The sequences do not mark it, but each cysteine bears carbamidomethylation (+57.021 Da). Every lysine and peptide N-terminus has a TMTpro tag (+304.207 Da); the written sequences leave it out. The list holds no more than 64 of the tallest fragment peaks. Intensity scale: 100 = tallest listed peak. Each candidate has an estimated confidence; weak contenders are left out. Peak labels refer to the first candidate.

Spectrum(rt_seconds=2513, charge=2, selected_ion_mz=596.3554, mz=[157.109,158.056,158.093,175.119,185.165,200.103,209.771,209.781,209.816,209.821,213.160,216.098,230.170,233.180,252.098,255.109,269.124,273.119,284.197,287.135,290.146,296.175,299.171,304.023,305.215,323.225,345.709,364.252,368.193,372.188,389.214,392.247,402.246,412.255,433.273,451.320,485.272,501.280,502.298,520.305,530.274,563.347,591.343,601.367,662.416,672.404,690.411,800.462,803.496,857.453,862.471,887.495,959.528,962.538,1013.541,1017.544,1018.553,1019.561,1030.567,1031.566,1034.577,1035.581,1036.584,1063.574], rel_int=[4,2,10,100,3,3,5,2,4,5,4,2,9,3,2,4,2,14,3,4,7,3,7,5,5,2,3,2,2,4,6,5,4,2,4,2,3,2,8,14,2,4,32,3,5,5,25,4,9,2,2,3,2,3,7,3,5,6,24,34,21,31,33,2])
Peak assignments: {"157.109": "y1-18", "158.093": "y1-17", "175.119": "y1", "185.165": "VL-28 internal", "200.103": "QA internal", "213.160": "VL internal", "273.119": "y2-17", "284.197": "AVL internal", "290.146": "y2", "299.171": "QAV internal", "305.215": "intact tag", "364.252": "a1", "372.188": "y3-17", "389.214": "y3", "392.247": "b1", "412.255": "QAVL internal", "485.272": "y4-17", "502.298": "y4", "520.305": "b2", "563.347": "a3", "591.343": "b3", "601.367": "y5", "662.416": "a4", "672.404": "y6", "690.411": "b4", "800.462": "y7", "803.496": "b5"}
Putative peptide: SQAVLVDR (prob. 0.99)
Chemical formula: C45[13C]7H91N13[15N]2O16; Theoretical neutral mass: 1190.6944 Da; Precursor mass error: +1.6 ppm; Precursor neutral mass: 1190.696 Da; Specificity: one end was not made by the enzyme

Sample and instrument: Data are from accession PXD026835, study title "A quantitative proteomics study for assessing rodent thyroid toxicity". The sample was prepared from Rattus norvegicus. Male Wistar rats were fed the direct thyroid toxicant propylthiouracil or the indirect toxicant phenytoin at two doses for 2 or 4 weeks, or 4 weeks plus 2 weeks recovery, with vehicle-diet controls, to study thyroid toxicity by multi-omics. Liver and thyroid proteomes were measured in TMTpro 16-plex mixes, each combining treatment groups, controls and a pooled reference. The runs here are the two fractions of one liver TMT mix. Conditions of this sample: strain: Wistar (RjHan:WI), male; material: liver; fraction: 1. The peptides come from proteins digested with trypsin. Fragmentation: HCD; instrument: Q Exactive HF.